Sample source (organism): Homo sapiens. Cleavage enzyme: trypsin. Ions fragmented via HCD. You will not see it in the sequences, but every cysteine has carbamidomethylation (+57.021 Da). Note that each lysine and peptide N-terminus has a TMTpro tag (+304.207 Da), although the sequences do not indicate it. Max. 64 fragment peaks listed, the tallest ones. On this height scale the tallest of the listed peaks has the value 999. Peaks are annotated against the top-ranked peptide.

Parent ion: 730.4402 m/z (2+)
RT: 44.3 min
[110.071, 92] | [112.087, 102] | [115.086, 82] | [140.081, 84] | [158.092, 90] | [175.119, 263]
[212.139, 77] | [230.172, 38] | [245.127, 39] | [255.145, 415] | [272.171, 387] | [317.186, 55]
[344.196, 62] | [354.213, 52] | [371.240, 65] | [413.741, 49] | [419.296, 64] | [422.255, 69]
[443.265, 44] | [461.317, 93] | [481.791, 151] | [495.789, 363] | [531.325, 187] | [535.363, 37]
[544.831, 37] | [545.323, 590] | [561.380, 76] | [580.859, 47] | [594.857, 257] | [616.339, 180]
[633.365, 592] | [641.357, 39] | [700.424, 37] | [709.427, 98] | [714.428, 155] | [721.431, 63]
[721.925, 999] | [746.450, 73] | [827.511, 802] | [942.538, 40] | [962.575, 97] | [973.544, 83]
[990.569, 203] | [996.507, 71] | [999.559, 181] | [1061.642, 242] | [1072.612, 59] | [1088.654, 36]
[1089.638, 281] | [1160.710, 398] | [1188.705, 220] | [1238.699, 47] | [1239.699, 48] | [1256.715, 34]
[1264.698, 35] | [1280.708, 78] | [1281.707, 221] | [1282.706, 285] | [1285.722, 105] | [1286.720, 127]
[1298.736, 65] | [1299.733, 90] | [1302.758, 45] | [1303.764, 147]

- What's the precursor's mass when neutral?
  Taking the proton mass 1.00728 off the m/z and then multiplying by 2 gives 1458.866 Da.

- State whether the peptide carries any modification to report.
  No modification to report.

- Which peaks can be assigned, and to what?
  175.12,y(1) +R
272.17,y(2) +P
371.24,y(3) +V
714.43,y(6) +PFV
827.51,y(7) +L
942.54,y(8) +D
999.56,y(9) +G
461.32,b(1) +R
633.37,b(3) +GD
746.45,b(4) +L
422.26,b(5)^2 +P
990.57,b(6) +F
495.79,b(6)^2
1089.64,b(7) +V
545.32,b(7)^2
1188.71,b(8) +V
594.86,b(8)^2
158.09,y(1)-NH3
255.15,y(2)-NH3
354.21,y(3)-NH3
616.34,b(3)-NH3
413.74,b(5)-NH3^2
973.54,b(6)-NH3
1072.61,b(7)-NH3
962.58,a(6)
1061.64,a(7)
1160.71,a(8)
721.43,p-H2O^2
721.93,p-NH3^2
245.13,int. PF
344.20,int. PFV
443.27,int. PFVV
112.09,Imm-R-NH3

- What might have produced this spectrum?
  RGDLPFVVPR - 99%

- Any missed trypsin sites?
  1, on the C-terminal side of R1.

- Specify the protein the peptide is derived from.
  Myosin-9 (MYH9, P35579), residues 1923 to 1932.

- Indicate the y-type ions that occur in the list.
  y1, y2, y3, y6, y7, y8 and y9.